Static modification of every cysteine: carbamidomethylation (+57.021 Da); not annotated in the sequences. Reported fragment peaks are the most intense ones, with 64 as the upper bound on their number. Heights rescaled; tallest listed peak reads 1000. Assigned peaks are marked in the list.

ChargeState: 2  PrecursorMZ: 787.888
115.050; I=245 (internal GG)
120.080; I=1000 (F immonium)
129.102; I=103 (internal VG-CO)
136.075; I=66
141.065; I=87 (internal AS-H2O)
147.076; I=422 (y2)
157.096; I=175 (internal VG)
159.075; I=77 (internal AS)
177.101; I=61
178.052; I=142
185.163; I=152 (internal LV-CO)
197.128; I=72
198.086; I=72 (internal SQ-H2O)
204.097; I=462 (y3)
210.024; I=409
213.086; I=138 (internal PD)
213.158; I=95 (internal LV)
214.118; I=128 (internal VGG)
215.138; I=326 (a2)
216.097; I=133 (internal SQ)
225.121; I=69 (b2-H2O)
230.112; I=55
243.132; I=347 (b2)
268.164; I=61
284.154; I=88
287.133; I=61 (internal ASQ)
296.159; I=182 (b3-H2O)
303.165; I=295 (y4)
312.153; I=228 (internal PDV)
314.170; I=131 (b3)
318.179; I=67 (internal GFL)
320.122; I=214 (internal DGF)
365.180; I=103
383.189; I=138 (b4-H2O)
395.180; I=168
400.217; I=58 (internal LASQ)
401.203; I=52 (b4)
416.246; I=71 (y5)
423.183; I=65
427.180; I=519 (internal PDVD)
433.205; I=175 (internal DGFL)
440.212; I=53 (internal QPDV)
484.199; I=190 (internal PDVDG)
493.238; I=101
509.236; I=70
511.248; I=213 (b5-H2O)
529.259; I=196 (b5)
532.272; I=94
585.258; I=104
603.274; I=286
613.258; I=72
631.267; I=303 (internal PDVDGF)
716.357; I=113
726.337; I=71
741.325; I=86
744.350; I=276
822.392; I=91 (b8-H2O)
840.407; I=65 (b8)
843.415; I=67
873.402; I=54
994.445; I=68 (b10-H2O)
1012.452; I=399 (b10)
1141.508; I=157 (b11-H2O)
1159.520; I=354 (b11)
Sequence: ELASQPDVDGFLVGGA [very high, 99%]
PTMs: none
Molecular formula: C69H107N17O25
Monoisotopic mass: 1573.7624 Da
Explained intensity: 76%
Cleavages seen: 10 of 15
Source protein: Triosephosphate isomerase (TPI1, P60174)
Protein positions: 220-235
Measured neutral mass: 1573.761 Da
Specificity: one end was not made by the enzyme
Residues the ladder does not order: E1-L2, P6-V8, D9-G10, G15-A16

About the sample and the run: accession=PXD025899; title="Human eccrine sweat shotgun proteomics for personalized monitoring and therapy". The sample was prepared from Homo sapiens. Proteins were cut into peptides with trypsin. Acquisition instrument: Q Exactive Plus. Peaks come from MaxQuant's processed lists, in which most multiply charged fragments are given as 1+.